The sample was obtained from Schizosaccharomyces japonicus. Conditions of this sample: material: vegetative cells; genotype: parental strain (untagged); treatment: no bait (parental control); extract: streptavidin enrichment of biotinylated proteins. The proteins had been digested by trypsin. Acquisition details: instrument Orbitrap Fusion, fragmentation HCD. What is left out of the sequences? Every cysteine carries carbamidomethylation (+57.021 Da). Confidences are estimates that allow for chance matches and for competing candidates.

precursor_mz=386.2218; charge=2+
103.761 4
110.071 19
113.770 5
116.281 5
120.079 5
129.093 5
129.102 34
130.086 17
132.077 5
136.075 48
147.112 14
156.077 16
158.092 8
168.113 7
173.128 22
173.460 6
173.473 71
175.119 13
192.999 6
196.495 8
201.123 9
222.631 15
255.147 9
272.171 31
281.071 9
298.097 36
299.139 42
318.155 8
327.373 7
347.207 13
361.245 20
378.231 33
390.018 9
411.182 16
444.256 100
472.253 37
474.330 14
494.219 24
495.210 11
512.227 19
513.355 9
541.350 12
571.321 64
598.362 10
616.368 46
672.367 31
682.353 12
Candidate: VTVAEPR
ID confidence: high
PTMs: none
Molecular formula: C33H58N10O11
Calculated monoisotopic mass: 770.4287 Da
Bonds covered: 5 of 6
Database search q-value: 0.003
Protein: Transaltion initiation factor (sce3, B6K480)
Species: Schizosaccharomyces japonicus
Measured neutral mass: 770.429 Da
Order not shown by the fragments: A4-E5
Interpreted peaks: y1-NH3 = 158.092 | a2 = 173.128 | y1 = 175.119 | b2 = 201.123 | y2-NH3 = 255.147 | y2 = 272.171 | y4 = 472.253 | y5 = 571.321 | y6 = 672.367